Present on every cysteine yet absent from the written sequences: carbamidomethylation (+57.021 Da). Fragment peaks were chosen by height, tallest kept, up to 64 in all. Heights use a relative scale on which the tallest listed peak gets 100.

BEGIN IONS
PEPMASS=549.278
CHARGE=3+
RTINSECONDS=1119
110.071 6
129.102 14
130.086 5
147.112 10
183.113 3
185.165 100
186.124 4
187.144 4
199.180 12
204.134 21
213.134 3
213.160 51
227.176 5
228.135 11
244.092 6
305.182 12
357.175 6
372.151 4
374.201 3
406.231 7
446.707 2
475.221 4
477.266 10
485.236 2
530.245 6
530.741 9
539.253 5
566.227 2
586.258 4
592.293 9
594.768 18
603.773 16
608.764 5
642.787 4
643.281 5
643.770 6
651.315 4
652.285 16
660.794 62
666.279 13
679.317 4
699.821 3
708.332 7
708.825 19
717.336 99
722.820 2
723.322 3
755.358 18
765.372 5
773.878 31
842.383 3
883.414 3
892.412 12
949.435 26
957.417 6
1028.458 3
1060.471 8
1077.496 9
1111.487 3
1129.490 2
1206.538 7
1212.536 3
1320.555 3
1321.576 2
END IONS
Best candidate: VLLNEQGHYDATTGK
ID confidence: 99%
PTMs: none; Calculated mass: 1644.8107 Da; Intensity explained: 87%; Bond coverage: 14 of 14; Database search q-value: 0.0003; Organism: Rattus norvegicus; Measured neutral mass: 1644.812 Da; Residues the ladder does not order: none
Labelled peaks:
- 110.07: H immonium
- 129.10: y1-H2O
- 130.09: y1-NH3
- 147.11: y1
- 185.17: a2
- 186.12: y2-H2O
- 199.18: int. LL-CO
- 204.13: y2
- 213.16: b2
- 227.18: int. LL
- 228.14: int. LN
- 244.09: int. NE
- 305.18: y3
- 357.18: int. LNE
- 372.15: int. NEQ
- 406.23: y4
- 446.71: y8++
- 475.22: y9++
- 477.27: y5
- 485.24: int. LNEQ
- 530.25: y10-H2O++
- 530.74: y10-NH3++
- 539.25: y10++
- 592.29: y6
- 594.77: y11-H2O++
- 603.77: y11++
- 652.29: y12-NH3++
- 660.79: y12++
- 708.33: y13-H2O++
- 708.83: y13-NH3++
- 717.34: y13++
- 755.36: y7
- 773.88: y14++
- 892.41: y8
- 949.44: y9
- 1060.47: y10-NH3
- 1077.50: y10
- 1206.54: y11

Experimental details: The material is from Rattus norvegicus. Conditions of this sample: material: decellularized polycaprolactone fiber reinforced biotube. Enzymatic digestion was performed using trypsin. The mass spectrometer used was Orbitrap Fusion, with HCD as the fragmentation method.